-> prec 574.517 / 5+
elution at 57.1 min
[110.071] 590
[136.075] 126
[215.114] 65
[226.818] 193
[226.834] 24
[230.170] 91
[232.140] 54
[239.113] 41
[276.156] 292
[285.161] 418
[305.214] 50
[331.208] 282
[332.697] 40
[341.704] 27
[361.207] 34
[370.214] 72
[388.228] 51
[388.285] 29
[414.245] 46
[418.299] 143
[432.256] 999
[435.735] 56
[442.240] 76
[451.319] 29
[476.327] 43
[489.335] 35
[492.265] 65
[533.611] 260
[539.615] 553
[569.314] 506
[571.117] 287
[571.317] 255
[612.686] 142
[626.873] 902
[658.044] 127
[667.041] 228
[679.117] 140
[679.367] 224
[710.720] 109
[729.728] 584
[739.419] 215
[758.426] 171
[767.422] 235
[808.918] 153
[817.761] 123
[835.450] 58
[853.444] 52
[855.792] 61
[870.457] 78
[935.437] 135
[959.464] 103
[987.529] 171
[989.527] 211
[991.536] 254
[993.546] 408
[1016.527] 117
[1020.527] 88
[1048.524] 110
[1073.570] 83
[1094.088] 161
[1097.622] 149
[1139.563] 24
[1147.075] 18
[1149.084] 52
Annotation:
y2 +GR	232.140
y3 +V	331.208
y4 +T	432.256
y5 +H	569.314
y5²⁺	285.161
y6²⁺ +L	341.704
y7 +G	739.419
y7²⁺	370.214
y8 +M	870.457
y8²⁺	435.735
y14²⁺	808.918
y14³⁺	539.615
y17²⁺ +GED	959.464
y19³⁺ +TK(tmtpro)	817.761
b1 +(tmtpro)-I	418.299
b3²⁺ +TK(tmtpro)	476.327
b6²⁺ +GED	626.873
b11³⁺	612.686
b12³⁺ +Y	667.041
b13³⁺ +M	710.720
b14²⁺ +G	1094.088
b14³⁺	729.728
b15³⁺ +L	767.422
y2-NH3	215.114
y4-H2O	414.245
y5-H2O²⁺	276.156
y6-H2O²⁺	332.697
y7-H2O²⁺	361.207
b12-NH3²⁺	991.536
prec-NH3⁵⁺	571.117
internal HT	239.113
imm H	110.071
imm Y	136.075
cleaved tag	305.214
prec-NH3⁵⁺ iso1	571.317
Candidate peptides:
- (tmtpro)-ITK(tmtpro)GEDLREQGYMGLHTVGR | 0.99
Modifications: a TMTpro tag on the N-terminus and a TMTpro tag on K3
Matched intensity: 72%
Cleavages seen: 11 of 19
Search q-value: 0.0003
Neutral mass: 2867.549 Da
Order not shown by the fragments: T2-K3, G4-D6, L7-G11, G19-R20

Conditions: Proteins were cut into peptides with trypsin. Instrument: Orbitrap Fusion Lumos.